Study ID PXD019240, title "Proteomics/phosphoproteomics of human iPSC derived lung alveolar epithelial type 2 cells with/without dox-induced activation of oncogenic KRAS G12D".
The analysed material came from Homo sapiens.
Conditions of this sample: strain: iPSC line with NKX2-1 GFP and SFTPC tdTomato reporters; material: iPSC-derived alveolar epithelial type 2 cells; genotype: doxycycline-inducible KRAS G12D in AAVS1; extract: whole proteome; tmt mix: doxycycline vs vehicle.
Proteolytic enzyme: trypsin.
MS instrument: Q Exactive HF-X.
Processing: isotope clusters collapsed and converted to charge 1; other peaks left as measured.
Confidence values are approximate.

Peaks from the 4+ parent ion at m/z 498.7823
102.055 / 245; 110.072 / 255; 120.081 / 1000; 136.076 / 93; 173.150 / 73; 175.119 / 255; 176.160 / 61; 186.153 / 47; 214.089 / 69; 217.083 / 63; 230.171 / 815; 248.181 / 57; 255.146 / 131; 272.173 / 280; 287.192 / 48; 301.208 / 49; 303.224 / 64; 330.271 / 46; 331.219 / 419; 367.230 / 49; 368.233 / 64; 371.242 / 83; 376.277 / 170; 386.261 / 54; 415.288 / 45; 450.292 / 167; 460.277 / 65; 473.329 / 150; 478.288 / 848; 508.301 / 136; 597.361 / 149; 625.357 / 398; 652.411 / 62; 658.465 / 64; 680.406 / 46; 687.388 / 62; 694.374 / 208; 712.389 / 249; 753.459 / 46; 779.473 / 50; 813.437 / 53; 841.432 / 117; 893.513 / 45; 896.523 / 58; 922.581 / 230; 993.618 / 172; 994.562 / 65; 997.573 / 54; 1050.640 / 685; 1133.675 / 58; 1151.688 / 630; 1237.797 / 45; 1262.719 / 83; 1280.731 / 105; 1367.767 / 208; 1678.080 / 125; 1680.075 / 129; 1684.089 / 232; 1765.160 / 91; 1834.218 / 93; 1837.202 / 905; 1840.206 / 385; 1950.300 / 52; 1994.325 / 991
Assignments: imm F at 120.081; b2 at 478.288; tag ion at 230.171; y8 at 1050.640; y9 at 1151.688; b1 at 331.219; b3 at 625.357; y2 at 272.173; imm H at 110.072; y1 at 175.119; b4 at 712.389; imm E at 102.055; y6 at 922.581; b4-H2O at 694.374; y11 at 1367.767; y7 at 993.618; a2 at 450.292; a3 at 597.361; y4 at 508.301; y2-NH3 at 255.146; b5 at 841.432; y10 at 1280.731; y10-H2O at 1262.719; y3 at 371.242; b2-H2O at 460.277; a1 at 303.224; int(SE) at 217.083; y9-H2O at 1133.675; a5 at 813.437; int(GK(+229.16)) at 415.288
Peptide call: (+229.16)-TFFSETGAGK(+229.16)HVPR
Assignment confidence: confident
Also possible: none
PTMs: a TMT 6/10/11-plex tag on the N-terminus and a TMT 6/10/11-plex tag on K10
Precursor mass error: +0.3 ppm
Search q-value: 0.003
Measured neutral mass: 1991.100 Da
Specificity: one end was not made by the enzyme
Residues the ladder does not order: G9-K10